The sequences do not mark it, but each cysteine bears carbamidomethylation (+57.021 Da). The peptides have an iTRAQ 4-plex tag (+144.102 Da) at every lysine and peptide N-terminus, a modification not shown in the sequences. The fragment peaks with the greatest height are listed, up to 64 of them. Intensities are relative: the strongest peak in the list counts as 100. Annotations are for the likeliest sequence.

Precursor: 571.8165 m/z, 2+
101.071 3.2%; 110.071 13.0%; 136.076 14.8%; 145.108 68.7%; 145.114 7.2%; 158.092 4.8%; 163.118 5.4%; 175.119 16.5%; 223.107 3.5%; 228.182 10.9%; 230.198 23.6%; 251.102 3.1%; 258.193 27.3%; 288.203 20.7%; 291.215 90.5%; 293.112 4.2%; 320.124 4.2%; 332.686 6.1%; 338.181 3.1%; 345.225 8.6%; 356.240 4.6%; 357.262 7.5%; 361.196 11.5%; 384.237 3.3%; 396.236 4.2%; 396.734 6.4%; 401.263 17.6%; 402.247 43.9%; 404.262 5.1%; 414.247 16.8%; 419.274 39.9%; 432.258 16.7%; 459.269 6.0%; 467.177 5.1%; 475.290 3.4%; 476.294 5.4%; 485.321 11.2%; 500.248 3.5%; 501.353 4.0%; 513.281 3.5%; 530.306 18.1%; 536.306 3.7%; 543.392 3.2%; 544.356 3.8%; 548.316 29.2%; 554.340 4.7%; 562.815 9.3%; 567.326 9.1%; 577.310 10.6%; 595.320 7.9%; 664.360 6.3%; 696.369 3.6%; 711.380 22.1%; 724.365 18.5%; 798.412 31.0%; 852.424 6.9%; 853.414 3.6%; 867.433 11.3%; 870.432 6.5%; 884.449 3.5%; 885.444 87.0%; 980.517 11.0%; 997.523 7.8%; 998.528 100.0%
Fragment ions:
- y(1) +K, 291.22
- y(2) +Q, 419.27
- y(3) +E, 548.32
- y(4) +Y, 711.38
- y(5) +S, 798.41
- y(6) +S, 885.44
- b(1) +L, 258.19
- b(2) +S, 345.23
- b(3) +S, 432.26
- b(4) +Y, 595.32
- b(5) +E, 724.37
- b(6) +Q, 852.42
- y(2)-H2O, 401.26
- y(2)-NH3, 402.25
- y(3)-H2O, 530.31
- y(6)-H2O, 867.43
- b(3)-H2O, 414.25
- b(4)-H2O, 577.31
- a(1), 230.20
- a(3), 404.26
- a(4), 567.33
- a(5), 696.37
- precursor-H2O 2+, 562.82
- internal SY-CO, 223.11
- internal SY, 251.10
- internal YE, 293.11
- internal SSYE, 467.18
- Q immonium, 101.07
- Y immonium, 136.08
- whole tag, 145.11
Best candidate: LSSYEQK, probability 99%
Modifications: only the fixed ones; Theoretical neutral mass: 1141.6223 Da; Precursor error: -3.3 ppm; Protein match: Transport and Golgi organization protein 1 homolog (Mia3, Q8BI84); Observed mass: 1141.618 Da; Order taken from the database: none

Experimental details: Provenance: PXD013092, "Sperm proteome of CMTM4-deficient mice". Species: Mus musculus. Sample details: material: sperm; itraq mix: Cmtm4 knockout and wild type. The peptides result from digestion with trypsin. MS instrument: Q Exactive.